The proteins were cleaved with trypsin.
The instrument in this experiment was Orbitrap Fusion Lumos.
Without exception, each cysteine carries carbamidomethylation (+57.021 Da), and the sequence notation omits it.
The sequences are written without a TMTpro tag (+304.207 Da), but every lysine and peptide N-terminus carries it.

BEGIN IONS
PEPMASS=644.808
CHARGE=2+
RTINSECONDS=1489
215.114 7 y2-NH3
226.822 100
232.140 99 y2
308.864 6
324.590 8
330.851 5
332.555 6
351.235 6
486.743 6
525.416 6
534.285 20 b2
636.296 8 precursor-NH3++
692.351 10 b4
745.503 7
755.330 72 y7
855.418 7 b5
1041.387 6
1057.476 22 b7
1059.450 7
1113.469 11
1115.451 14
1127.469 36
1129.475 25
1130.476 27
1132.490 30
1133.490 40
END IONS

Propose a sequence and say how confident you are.
NDGTYSDGR
Confidence: 98%

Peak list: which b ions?
b2, b4, b5 and b7.

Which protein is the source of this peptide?
Poly A polymerase (Bd1820, Q6MM27), residues 91 to 99.